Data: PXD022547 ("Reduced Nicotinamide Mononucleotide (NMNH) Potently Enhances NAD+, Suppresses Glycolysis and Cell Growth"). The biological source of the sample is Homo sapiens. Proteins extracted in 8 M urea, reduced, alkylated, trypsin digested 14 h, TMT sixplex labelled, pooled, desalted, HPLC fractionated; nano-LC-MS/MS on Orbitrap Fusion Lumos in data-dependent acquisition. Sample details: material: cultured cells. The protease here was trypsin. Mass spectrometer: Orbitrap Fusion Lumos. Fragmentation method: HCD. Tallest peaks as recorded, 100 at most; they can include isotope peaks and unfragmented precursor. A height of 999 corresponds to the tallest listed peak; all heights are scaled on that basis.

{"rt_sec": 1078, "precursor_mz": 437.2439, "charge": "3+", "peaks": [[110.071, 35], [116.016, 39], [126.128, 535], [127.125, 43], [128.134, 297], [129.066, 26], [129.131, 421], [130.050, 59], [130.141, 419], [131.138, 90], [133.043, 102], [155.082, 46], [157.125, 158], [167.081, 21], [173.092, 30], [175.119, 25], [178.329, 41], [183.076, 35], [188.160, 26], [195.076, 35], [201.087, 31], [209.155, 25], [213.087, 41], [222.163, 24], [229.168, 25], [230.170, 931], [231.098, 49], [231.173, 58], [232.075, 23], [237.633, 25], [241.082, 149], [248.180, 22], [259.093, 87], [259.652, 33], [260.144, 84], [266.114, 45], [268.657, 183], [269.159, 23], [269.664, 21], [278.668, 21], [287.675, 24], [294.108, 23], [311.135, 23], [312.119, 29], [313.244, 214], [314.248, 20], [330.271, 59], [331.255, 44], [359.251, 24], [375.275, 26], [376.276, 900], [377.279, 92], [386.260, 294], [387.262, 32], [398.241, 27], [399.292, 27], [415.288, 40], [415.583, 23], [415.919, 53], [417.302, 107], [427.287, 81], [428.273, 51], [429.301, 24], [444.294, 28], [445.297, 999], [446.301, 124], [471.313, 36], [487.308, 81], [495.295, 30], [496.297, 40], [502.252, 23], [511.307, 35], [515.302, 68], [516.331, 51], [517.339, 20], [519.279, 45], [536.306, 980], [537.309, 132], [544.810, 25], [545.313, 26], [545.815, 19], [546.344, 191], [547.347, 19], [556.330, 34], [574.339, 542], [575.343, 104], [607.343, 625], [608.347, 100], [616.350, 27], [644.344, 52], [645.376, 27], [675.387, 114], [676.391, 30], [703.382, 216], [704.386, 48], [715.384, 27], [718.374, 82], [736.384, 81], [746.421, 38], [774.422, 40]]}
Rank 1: SK[+229.1629]EEAC[+57.0215]K[+229.1629] 98%
Modifications: a TMT 6/10/11-plex tag on K2, carbamidomethylation on C6 and a TMT 6/10/11-plex tag on K7
Theoretical neutral mass: 1308.7113 Da
Bonds covered: 5 of 6
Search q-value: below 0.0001
Annotated peaks:
126.128  reporter ion
127.125  reporter ion
128.134  reporter ion
129.131  reporter ion
130.141  reporter ion
131.138  reporter ion
133.043  imm(C(cam))
173.092  internal EA-28
183.076  internal EA-18
201.087  internal EA
230.170  tag ion
231.098  internal EE-28
231.173  tag ion+i
232.075  internal AC[+57.0215]
241.082  internal EE-18
259.093  internal EE
260.144  y2-17(2+)
268.657  y2(2+)
269.159  y2(2+)+i
278.668  b3-18(2+)
287.675  b3(2+)
359.251  y1-17
376.276  y1
377.279  y1+i
417.302  a2
427.287  b2-18
428.273  b2-17
445.297  b2
446.301  b2+i
487.308  internal K[+229.1629]E
519.279  y2-17
536.306  y2
537.309  y2+i
546.344  a3
547.347  a3+i
556.330  b3-18
574.339  b3
575.343  b3+i
607.343  y3
608.347  y3+i
616.350  internal K[+229.1629]EE
675.387  a4
676.391  a4+i
703.382  b4
704.386  b4+i
718.374  y4-18
736.384  y4
746.421  a5
774.422  b5